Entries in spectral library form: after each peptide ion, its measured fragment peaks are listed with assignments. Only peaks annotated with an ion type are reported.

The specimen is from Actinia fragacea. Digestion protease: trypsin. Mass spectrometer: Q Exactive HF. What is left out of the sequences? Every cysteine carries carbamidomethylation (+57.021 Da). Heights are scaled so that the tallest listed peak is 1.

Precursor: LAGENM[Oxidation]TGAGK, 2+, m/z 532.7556
<pre>
m/z 102.055; I 0.122; ion immonium E
m/z 129.102; I 0.659; ion y1-H2O
m/z 130.086; I 0.214; ion y1-NH3
m/z 147.112; I 0.314; ion y1
m/z 157.133; I 1.000; ion a2
m/z 159.076; I 0.135; ion int(TG)
m/z 185.128; I 0.613; ion b2
m/z 204.133; I 0.207; ion y2
m/z 242.149; I 0.224; ion b3
m/z 332.191; I 0.143; ion y4
m/z 433.239; I 0.362; ion y5
m/z 630.316; I 0.154; ion y7-CH4SO
m/z 694.315; I 0.340; ion y7
m/z 816.381; I 0.540; ion y9-CH4SO
m/z 880.378; I 0.484; ion y9
m/z 887.413; I 0.266; ion y10-CH4SO
m/z 951.412; I 0.319; ion y10
</pre>
Certainty: secure, 99%

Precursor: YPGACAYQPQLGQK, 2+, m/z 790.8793
<pre>
m/z 129.102; I 0.399; ion y1-H2O
m/z 130.086; I 0.174; ion y1-NH3
m/z 133.043; I 0.143; ion immonium C(cam)
m/z 136.075; I 0.367; ion immonium Y
m/z 147.112; I 0.325; ion y1
m/z 226.117; I 0.449; ion int(QP)
m/z 233.128; I 0.203; ion a2
m/z 258.144; I 0.146; ion y2-NH3
m/z 318.143; I 0.147; ion b3
m/z 332.191; I 0.292; ion y3
m/z 361.184; I 0.133; ion a4
m/z 389.182; I 0.167; ion b4
m/z 445.273; I 0.214; ion y4
m/z 457.184; I 0.172; ion int(PGACA)
m/z 524.281; I 0.145; ion int(PQLGQ)
m/z 620.243; I 0.163; ion b6
m/z 670.386; I 1.000; ion y6
m/z 709.345; I 0.488; ion y13(2+)
m/z 781.414; I 0.270; ion y7-NH3
m/z 911.366; I 0.176; ion b8
m/z 961.503; I 0.320; ion y8
m/z 1032.539; I 0.365; ion y9
m/z 1192.566; I 0.376; ion y10
m/z 1320.628; I 0.274; ion y12
</pre>
Certainty: secure, 99%

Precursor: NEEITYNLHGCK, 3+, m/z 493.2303
<pre>
m/z 102.055; I 0.707; ion immonium E
m/z 110.071; I 0.972; ion immonium H
m/z 129.102; I 0.320; ion y1-H2O
m/z 136.075; I 0.638; ion immonium Y
m/z 147.112; I 0.293; ion y1
m/z 187.144; I 0.274; ion int(IT-CO)
m/z 197.128; I 0.291; ion int(IT-H2O)
m/z 215.138; I 0.993; ion int(IT)
m/z 216.097; I 0.877; ion a2
m/z 226.081; I 0.377; ion b2-H2O
m/z 227.066; I 0.190; ion b2-NH3
m/z 237.123; I 0.742; ion int(TY-CO)
m/z 243.133; I 0.189; ion int(EI)
m/z 244.092; I 0.658; ion b2
m/z 265.117; I 0.204; ion int(TY)
m/z 278.112; I 0.169; ion int(YN)
m/z 307.142; I 0.205; ion y2
m/z 364.164; I 0.802; ion y3
m/z 364.678; I 0.169; ion y6(2+)
m/z 373.133; I 0.255; ion b3
m/z 379.160; I 0.199; ion int(TYN)
m/z 446.209; I 0.549; ion y7(2+)
m/z 496.732; I 1.000; ion y8(2+)
m/z 501.222; I 0.948; ion y4
m/z 553.275; I 0.231; ion y9(2+)
m/z 614.306; I 0.376; ion y5
m/z 728.348; I 0.939; ion y6
m/z 891.411; I 0.814; ion y7
m/z 992.458; I 0.873; ion y8
</pre>
Certainty: secure, 99%